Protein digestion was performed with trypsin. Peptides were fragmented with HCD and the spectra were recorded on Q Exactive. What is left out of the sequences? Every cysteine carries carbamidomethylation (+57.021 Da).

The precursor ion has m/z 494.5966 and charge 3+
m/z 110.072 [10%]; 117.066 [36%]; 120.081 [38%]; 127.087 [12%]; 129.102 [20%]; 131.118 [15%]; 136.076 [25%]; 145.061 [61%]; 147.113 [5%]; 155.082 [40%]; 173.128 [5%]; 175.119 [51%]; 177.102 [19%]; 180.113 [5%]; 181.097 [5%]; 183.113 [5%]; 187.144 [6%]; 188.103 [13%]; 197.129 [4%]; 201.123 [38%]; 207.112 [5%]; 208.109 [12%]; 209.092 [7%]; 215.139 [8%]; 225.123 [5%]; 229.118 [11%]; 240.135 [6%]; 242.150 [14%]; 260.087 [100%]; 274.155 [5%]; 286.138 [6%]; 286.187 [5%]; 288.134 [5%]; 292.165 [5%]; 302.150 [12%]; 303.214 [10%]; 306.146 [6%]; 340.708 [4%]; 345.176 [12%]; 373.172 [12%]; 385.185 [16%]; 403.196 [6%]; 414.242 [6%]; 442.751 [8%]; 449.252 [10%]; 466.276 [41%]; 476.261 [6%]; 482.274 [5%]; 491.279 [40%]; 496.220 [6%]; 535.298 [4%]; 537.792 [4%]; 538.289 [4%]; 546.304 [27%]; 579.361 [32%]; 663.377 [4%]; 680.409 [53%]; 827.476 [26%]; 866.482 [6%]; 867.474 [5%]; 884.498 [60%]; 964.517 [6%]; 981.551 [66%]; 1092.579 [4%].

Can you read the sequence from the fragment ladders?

For precursor m/z 494.5966 and charge 3+: neutral mass 1480.768 Da.

With water plus a proton (19.018) as the starting point, the y ladder from the C-terminus reads:
y1 175.119: +156.101 = R
y2 303.214: +128.095 = K
y3 466.276: +163.062 = Y
y4 579.361: +113.085 = L/I
y5 680.409: +101.048 = T
y6 827.476: +147.067 = F
y7 884.498: +57.022 = G
y8 981.551: +97.053 = P
From the last y ion to the intact peptide (MH+): 500.22 = a gap that this step does not resolve

b series, read from the N-terminus, beginning at a proton (1.007):
b2 145.061: +144.054 = a gap (could be G + S, in either order)
b3 260.087: +115.026 = D
b4 373.172: +113.085 = L/I

The complement of y 981.551 lies 128.06 from b 373.172: Q

These singly charged ions give only part of the sequence: [gap 144.054]DLQPGFTLYKR. Leu and Ile weigh the same, so both are written L.

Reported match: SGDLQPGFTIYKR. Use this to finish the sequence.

SG weighs 144.053, for the gap of 144.054.
The peptide's calculated mass is 1480.767 Da.

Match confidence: high, 99%
Marked peaks:
- 117.066: a(2)+
- 120.081: imm F
- 127.087: int. PG-CO
- 136.076: imm Y
- 145.061: b(2)+
- 155.082: int. PG
- 175.119: y(1)+
- 187.144: int. TI-CO
- 197.129: int. TI-H2O
- 201.123: int. DL-CO
- 215.139: int. TI
- 229.118: int. DL
- 242.150: int. LQ
- 260.087: b(3)+
- 286.138: int. GDL
- 286.187: y(2)-NH3+
- 288.134: int. GFT-H2O
- 292.165: int. YK
- 302.150: int. PGF
- 303.214: y(2)+
- 306.146: int. GFT
- 340.708: y(5)++
- 345.176: a(4)+
- 373.172: b(4)+
- 403.196: int. PGFT
- 414.242: y(6)++
- 442.751: y(7)++
- 449.252: y(3)-NH3+
- 466.276: y(3)+
- 482.274: y(8)-H2O++
- 491.279: y(8)++
- 546.304: y(9)-H2O++
- 579.361: y(4)+
- 663.377: y(5)-NH3+
- 680.409: y(5)+
- 827.476: y(6)+
- 866.482: y(7)-H2O+
- 867.474: y(7)-NH3+
- 884.498: y(7)+
- 964.517: y(8)-NH3+
- 981.551: y(8)+
- 1092.579: y(9)-NH3+